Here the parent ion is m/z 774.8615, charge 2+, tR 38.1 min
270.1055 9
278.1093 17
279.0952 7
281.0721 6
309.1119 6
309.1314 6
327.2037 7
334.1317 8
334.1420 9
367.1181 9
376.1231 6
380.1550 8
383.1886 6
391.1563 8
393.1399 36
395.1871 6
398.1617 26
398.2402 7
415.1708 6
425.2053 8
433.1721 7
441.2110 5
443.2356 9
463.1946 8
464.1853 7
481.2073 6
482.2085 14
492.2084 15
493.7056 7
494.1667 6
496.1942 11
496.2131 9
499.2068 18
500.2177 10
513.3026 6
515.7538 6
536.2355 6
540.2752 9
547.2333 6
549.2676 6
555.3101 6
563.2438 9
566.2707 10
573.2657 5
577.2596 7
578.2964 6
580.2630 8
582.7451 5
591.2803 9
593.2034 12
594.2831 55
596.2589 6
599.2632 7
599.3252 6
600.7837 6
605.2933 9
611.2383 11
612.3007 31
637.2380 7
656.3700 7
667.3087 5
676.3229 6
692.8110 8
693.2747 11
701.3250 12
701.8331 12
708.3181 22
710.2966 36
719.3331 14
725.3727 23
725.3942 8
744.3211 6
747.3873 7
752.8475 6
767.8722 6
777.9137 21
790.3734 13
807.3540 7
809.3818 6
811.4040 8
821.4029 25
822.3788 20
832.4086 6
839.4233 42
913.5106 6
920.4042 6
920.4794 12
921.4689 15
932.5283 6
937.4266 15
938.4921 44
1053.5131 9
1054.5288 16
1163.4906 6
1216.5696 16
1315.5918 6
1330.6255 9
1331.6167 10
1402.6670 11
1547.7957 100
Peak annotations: 270.1055 [internal GPD]; 327.2037 [internal NIV]; 380.1550 [b5-H2O]; 393.1399 [internal DYN]; 398.1617 [b5]; 481.2073 [b6-H2O]; 492.2084 [internal VDYN]; 496.2131 [y4]; 499.2068 [b6]; 594.2831 [b7-H2O]; 611.2383 [y5]; 612.3007 [b7]; 693.2747 [y6-NH3]; 708.3181 [b8-H2O]; 710.2966 [y6]; 821.4029 [b9-H2O]; 839.4233 [b9]; 920.4042 [y8-NH3]; 920.4794 [b10-H2O]; 921.4689 [b10-NH3]; 937.4266 [y8]; 938.4921 [b10]; 1053.5131 [b11]; 1216.5696 [b12]; 1330.6255 [b13]
Peptide candidates:
1. GGPDATINIVDYNAE: 0.99
Modifications: none
Chemical formula: C66H101N17O26
Error: -1.2 ppm
Matched intensity: 41%
Backbone bonds with an ion: 8 of 14
Protein match: Ubiquinone/menaquinone biosynthesis C-methyltransferase UbiE (ubiE, B8GVY5)
Protein positions: 90-104
Species: Caulobacter vibrioides
Cleavage: one end was not made by the enzyme

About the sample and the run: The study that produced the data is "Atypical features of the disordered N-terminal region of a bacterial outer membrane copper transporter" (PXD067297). Sample organism: Caulobacter vibrioides NA1000. Conditions of this sample: strain: NA1000; medium: PYE. For digestion, trypsin was used. Instrument used: timsTOF Pro.